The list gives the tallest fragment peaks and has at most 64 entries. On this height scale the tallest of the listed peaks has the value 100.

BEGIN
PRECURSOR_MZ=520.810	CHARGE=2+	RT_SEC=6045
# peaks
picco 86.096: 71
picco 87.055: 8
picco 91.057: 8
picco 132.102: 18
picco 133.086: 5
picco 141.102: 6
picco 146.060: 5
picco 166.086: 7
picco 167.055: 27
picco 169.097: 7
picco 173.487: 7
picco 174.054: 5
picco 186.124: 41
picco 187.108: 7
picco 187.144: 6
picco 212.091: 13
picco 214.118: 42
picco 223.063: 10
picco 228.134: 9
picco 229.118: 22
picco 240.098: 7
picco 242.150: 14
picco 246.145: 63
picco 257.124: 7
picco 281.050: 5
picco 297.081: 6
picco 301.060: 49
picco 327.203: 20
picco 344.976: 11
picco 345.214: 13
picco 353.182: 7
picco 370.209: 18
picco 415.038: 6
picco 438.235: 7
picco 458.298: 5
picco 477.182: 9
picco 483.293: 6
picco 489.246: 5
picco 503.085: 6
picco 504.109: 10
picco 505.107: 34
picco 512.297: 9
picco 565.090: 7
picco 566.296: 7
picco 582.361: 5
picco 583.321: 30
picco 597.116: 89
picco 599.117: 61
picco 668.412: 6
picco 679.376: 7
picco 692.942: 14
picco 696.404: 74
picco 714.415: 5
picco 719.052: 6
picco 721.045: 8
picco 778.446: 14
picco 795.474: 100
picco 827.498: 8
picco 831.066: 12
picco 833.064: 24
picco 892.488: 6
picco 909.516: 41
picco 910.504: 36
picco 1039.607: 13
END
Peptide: NVLQQIVNL
Match probability: 0.99
Mods: none
Calculated mass: 1039.6026 Da
Bonds covered: 6 of 8
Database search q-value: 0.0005
Source protein: Protein ENL (MLLT1, Q03111)
Organism: Homo sapiens
Neutral mass: 1039.605 Da
Peaks accounted for: 795.474 [b7], 696.404 [b6], 86.096 [Imm-L/I], 246.145 [y2], 214.118 [b2], 186.124 [a2], 909.516 [b8], 583.321 [b5], 229.118 [y2-NH3], 327.203 [b3], 370.209 [internal LQQ], 132.102 [y1], 778.446 [b7-NH3], 242.150 [internal LQ], 345.214 [y3], 512.297 [precursor-NH3²⁺], 228.134 [y2-H2O], 827.498 [y7], 87.055 [a1], 257.124 [internal QQ], 438.235 [b4-NH3], 679.376 [b6-NH3], 566.296 [b5-NH3], 668.412 [a6], 892.488 [b8-NH3], 483.293 [internal LQQI], 458.298 [y4], 714.415 [y6]

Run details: Sample origin: Homo sapiens. Take into account that no protease digestion was applied to these peptides. Tandem mass spectra were obtained on Orbitrap Fusion.